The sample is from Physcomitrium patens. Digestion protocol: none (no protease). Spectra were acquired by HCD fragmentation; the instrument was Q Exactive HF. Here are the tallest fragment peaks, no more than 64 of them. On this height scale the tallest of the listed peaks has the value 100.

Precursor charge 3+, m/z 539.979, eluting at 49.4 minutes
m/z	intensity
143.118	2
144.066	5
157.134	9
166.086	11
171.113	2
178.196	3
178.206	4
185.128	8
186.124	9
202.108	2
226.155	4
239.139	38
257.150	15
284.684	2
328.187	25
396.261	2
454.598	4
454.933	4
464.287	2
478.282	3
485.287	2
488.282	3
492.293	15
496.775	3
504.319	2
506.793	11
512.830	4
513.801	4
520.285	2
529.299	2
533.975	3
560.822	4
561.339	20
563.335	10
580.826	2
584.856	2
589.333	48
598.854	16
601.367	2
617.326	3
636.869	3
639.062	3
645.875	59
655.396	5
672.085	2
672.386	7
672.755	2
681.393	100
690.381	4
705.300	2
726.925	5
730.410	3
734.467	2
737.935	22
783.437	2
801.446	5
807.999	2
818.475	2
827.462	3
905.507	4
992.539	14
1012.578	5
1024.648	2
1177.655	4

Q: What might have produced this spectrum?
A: [+42.0106]-TIAIGKSSKEPKGLF (99%)

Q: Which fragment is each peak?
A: 143.118 = int(IG-CO) | 144.066 = b1 | 157.134 = int(IA-CO) | 166.086 = y1 | 171.113 = int(IG) | 185.128 = int(IA) | 186.124 = int(GK) | 226.155 = int(PK) | 239.139 = b2-H2O | 257.150 = b2 | 328.187 = b3 | 396.261 = int(PKGL) | 454.598 = y13³⁺ | 454.933 = y13³⁺ iso1 | 464.287 = y4 | 492.293 = y14³⁺ | 496.775 = y9²⁺ | 529.299 = b10²⁺ | 533.975 = prec-H2O³⁺ | 560.822 = y10²⁺ | 561.339 = y5 | 589.333 = y11²⁺ | 636.869 = y12-H2O²⁺ | 645.875 = y12²⁺ | 672.386 = y13-H2O²⁺ | 681.393 = y13²⁺ | 690.381 = y6 | 726.925 = b14²⁺ | 737.935 = y14²⁺ | 801.446 = y7-NH3 | 818.475 = y7 | 905.507 = y8 | 992.539 = y9 | 1177.655 = y11